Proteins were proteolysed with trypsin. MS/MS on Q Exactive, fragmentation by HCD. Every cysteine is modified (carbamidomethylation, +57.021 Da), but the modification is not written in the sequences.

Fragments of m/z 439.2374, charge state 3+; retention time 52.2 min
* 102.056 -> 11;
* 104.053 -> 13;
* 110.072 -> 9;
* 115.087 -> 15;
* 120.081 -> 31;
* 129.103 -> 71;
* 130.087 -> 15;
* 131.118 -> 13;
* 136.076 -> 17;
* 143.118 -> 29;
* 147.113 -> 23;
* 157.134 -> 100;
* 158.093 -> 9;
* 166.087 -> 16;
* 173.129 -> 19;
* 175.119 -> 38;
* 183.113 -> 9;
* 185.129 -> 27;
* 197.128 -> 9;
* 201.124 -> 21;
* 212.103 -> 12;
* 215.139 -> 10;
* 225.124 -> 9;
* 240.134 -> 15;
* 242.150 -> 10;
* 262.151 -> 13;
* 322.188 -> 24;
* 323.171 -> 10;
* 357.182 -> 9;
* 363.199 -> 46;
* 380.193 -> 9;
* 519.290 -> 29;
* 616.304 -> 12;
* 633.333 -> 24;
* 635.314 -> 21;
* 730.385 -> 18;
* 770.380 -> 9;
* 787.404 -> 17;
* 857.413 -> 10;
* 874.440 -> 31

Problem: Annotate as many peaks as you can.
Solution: y1 175.119 | y2 262.151 | y3 363.199 | y5 519.290 | y6 633.333 | y7 730.385 | y8 787.404 | y9 874.440 | b2 185.129 | b3 242.150 | y1-NH3 158.093 | y6-NH3 616.304 | y7-NH3^2 357.182 | y8-NH3 770.380 | y9-NH3 857.413 | a2 157.134 | SI-CO internal 173.129 | SI-H2O internal 183.113 | SI internal 201.124 | PN internal 212.103

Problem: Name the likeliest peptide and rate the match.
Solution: AIGSISGPNGVTSR
Confidence: 0.99
Other possibilities: none